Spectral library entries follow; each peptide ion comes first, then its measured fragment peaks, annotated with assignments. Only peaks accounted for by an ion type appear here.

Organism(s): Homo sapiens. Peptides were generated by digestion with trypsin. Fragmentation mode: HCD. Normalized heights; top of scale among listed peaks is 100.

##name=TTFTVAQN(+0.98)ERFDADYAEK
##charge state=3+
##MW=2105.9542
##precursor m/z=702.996
Ion m/z	RelativeIntensity	assignment
101.072	3	immonium Q
102.056	4	immonium E
120.081	100	immonium F
129.103	27	y_1-H2O+
130.087	88	y_1-NH3+
136.076	19	immonium Y
147.113	33	y_1+
171.113	2	int. VA
173.129	12	int. TV-CO
175.108	75	a_2+
183.113	3	int. TV-H2O
185.093	31	b_2-H2O+
186.094	4	b_2-H2O+ isotope
200.104	3	int. AQ
201.088	3	int. AE
201.124	10	int. TV
203.103	60	b_2+
221.129	32	int. TF-CO
231.114	19	int. TF-H2O
235.108	4	int. YA
249.124	23	int. TF
258.146	22	y_2-H2O+
272.161	3	int. TVA
276.156	20	y_2+
315.130	4	int. AQN(+0.98)
332.161	27	b_3-H2O+
347.193	16	y_3+
350.173	4	b_3+
364.151	2	int. YAE
414.200	2	int. VAQN(+0.98)
419.233	3	int. FTVA
433.209	13	b_4-H2O+
451.221	5	b_4+
510.258	34	y_4+
532.278	3	b_5-H2O+
557.761	4	y_9++
613.280	3	y_10-H2O++
622.285	53	y_10++
625.285	3	y_5+
679.799	17	y_11++
696.322	11	y_6+
735.317	9	y_12-NH3++
743.829	13	y_12++
770.838	2	y_13-NH3++
779.348	54	y_13++
811.352	3	y_7+
828.882	41	y_14++
870.402	3	y_15-H2O++
879.406	46	y_15++
943.935	7	y_16-H2O++
952.941	46	y_16++
958.419	2	y_8+
1243.562	12	y_10+
1358.589	5	y_11+
Posterior probability: 0.99

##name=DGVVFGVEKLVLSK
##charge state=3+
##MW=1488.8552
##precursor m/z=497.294
Ion m/z	RelativeIntensity	assignment
102.055	13	immonium E
120.081	54	immonium F
129.102	68	y_1-H2O+
130.086	31	y_1-NH3+
145.061	17	a_2+
147.113	49	y_1+
157.097	4	int. GV
171.149	15	int. VV-CO
173.056	25	b_2+
173.128	5	int. LS-CO
199.144	9	int. VV
201.124	17	int. LS
205.098	8	int. FG
219.149	43	int. VF-CO
229.118	8	int. VE
234.144	28	y_2+
240.134	5	int. EK-H2O
244.129	16	a_3+
247.143	14	int. VF
258.145	5	int. EK
272.124	25	b_3+
304.165	17	int. VFG
347.228	14	y_3+
399.754	4	y_7-H2O++
446.296	3	y_4+
458.295	10	y_8++
486.806	53	y_9++
559.377	16	y_5+
560.341	100	y_10++
609.877	77	y_11++
659.414	10	y_12++
687.472	12	y_6+
816.523	18	y_7+
915.576	4	y_8+
972.605	33	y_9+
1119.683	5	y_10+
Posterior probability: 0.99

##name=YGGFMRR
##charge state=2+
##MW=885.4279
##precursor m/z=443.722
Ion m/z	RelativeIntensity	assignment
112.087	6	immonium R-NH3
120.081	5	immonium F
136.076	100	immonium Y
157.109	1	y_1-H2O+
158.092	1	y_1-NH3+
175.119	36	y_1+
193.097	8	a_2+
221.092	21	b_2+
278.114	11	b_3+
296.654	1	y_4-NH3++
305.167	1	y_4++
314.194	2	y_2-NH3+
331.219	1	y_2+
333.679	6	y_5++
353.677	1	y_6-NH3++
362.189	18	y_6++
397.188	5	a_4+
425.185	2	b_4+
434.716	8	parent-H2O++
435.208	24	parent-NH3++
462.260	5	y_3+
492.235	1	int. GFMR
592.301	7	y_4-NH3+
609.328	1	y_4+
649.324	27	y_5-NH3+
666.350	3	y_5+
706.346	70	y_6-NH3+
712.324	14	b_6+
723.371	14	y_6+
Posterior probability: 0.99

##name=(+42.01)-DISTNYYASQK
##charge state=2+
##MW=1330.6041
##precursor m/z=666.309
Ion m/z	RelativeIntensity	assignment
101.071	3	immonium Q
129.102	5	y_1-H2O+
130.050	10	a_1+
130.086	2	y_1-NH3+
136.076	14	immonium Y
147.113	5	y_1+
171.076	2	int. ST-H2O
173.128	2	int. IS-CO
183.113	11	int. IS-H2O
189.087	2	int. ST
201.123	4	int. IS
216.098	5	int. TN
243.134	100	a_2+
250.119	2	int. NY-CO
253.118	6	b_2-H2O+
257.161	2	y_2-H2O+
258.145	3	y_2-NH3+
271.129	15	b_2+
275.171	2	y_2+
278.113	1	int. NY
303.130	2	int. STN
322.139	3	int. YAS
327.133	2	int. YY
340.150	5	b_3-H2O+
358.160	2	b_3+
362.203	11	y_3+
379.161	2	int. TNY
415.230	1	y_4-H2O+
433.241	10	y_4+
441.199	2	b_4-H2O+
466.193	3	int. STNY
596.304	9	y_5+
736.315	3	b_6+
759.367	7	y_6+
873.410	8	y_7+
974.458	8	y_8+
1043.478	2	y_9-H2O+
1044.471	3	y_9-NH3+
1061.491	26	y_9+
Posterior probability: 0.99

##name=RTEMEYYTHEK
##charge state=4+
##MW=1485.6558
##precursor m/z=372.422
Ion m/z	RelativeIntensity	assignment
102.055	19	immonium E
104.053	25	immonium M
110.072	16	immonium H
129.102	21	y_1-H2O+
130.086	13	y_1-NH3+
136.076	100	immonium Y
147.113	22	y_1+
207.112	2	y_3++
237.124	2	int. YT-CO
239.114	10	int. TH
240.148	5	b_2-H2O+
247.108	13	int. YT-H2O
249.099	2	int. HE-H2O
249.123	10	y_4-NH3++
258.155	10	b_2+
265.119	11	int. YT
267.109	7	int. HE
275.103	2	int. EY-H2O
276.155	9	y_2+
293.113	2	int. EY
339.166	8	y_5++
359.204	16	a_3+
368.157	7	int. THE
384.169	2	int. YTH-H2O
387.199	46	b_3+
395.205	2	y_3-H2O+
402.179	3	int. YTH
411.693	2	y_6-H2O++
413.215	11	y_3+
420.699	5	y_6++
476.214	14	y_7-H2O++
490.245	4	a_4+
496.252	3	y_4-H2O+
500.231	2	b_4-H2O+
514.262	21	y_4+
518.239	11	b_4+
531.219	4	int. YTHE
659.316	2	y_5-H2O+
677.326	13	y_5+
840.388	2	y_6+
Posterior probability: 0.99

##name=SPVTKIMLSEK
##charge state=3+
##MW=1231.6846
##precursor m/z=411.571
Ion m/z	RelativeIntensity	assignment
129.103	58	y_1-H2O+
130.087	14	y_1-NH3+
147.114	23	y_1+
157.098	52	a_2+
169.135	32	int. PV-CO
173.130	8	int. VT-CO
185.093	24	b_2+
197.130	16	int. PV
201.125	9	int. VT
212.141	5	int. TK-H2O
217.084	4	int. SE
217.139	9	int. IM-CO
230.152	24	int. TK
245.134	7	int. IM
258.147	7	y_2-H2O+
266.153	3	b_3-H2O+
276.157	7	y_2+
284.164	4	b_3+
298.179	5	int. PVT
304.163	1	y_5++
325.226	3	int. TKI-H2O
329.222	3	int. VTK
343.237	5	int. TKI
345.179	3	y_3-H2O+
358.219	1	int. IML
360.706	1	y_6++
363.190	36	y_3+
367.202	3	b_4-H2O+
382.561	100	y_10+++
385.213	3	b_4+
405.570	1	parent-H2O+++
416.240	5	y_7-NH3++
424.753	19	y_7++
426.276	8	int. PVTK
442.308	6	int. VTKI
458.264	4	y_4-H2O+
461.210	3	int. MLSE
466.272	4	y_8-H2O++
474.278	1	int. TKIM
475.277	42	y_8++
476.276	48	y_4+
513.308	4	b_5+
515.806	3	y_9-H2O++
516.306	4	y_9-H2O++ isotope
524.811	46	y_9++
539.360	2	int. PVTKI
564.332	4	y_10-H2O++
573.339	21	y_10++
607.316	49	y_5+
702.391	4	y_6-H2O+
720.401	50	y_6+
757.436	3	b_7+
830.480	1	y_7-H2O+
848.494	19	y_7+
870.514	1	b_8+
949.545	19	y_8+
Posterior probability: 0.99